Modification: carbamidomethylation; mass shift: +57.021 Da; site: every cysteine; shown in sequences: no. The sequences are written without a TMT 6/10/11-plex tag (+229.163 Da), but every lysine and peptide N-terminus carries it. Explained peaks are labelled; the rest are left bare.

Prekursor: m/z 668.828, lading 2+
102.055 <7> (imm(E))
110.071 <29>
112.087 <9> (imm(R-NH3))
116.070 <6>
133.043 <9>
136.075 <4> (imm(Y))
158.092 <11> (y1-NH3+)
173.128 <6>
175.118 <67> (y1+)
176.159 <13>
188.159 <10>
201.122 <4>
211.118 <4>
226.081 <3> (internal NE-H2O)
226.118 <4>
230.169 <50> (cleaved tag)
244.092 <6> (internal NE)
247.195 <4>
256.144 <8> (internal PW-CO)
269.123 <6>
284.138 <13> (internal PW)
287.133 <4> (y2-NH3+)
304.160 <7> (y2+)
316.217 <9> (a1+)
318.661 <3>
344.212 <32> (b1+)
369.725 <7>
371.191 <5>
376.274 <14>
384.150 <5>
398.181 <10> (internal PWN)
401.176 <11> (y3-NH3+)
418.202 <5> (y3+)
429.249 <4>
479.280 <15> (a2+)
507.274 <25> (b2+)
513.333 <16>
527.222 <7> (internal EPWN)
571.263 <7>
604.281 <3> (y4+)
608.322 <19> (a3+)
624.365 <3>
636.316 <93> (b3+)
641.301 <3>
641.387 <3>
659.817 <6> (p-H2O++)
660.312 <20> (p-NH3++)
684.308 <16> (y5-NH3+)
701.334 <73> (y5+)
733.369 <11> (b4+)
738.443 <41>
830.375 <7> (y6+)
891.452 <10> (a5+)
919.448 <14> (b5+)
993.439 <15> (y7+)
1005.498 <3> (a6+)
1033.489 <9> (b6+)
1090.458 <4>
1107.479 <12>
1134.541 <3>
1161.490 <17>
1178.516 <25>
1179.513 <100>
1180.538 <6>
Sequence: NYEPWNER
Match confidence: near certain
Modifications: only the fixed ones; Monoisotopic mass: 1335.6411 Da; Explained intensity: 62%; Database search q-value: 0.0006

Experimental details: The sample under study is from Nematostella vectensis. Recorded for this sample: material: decellularized mesoglea (extracellular matrix). The digestion used trypsin. The instrument used was Q Exactive.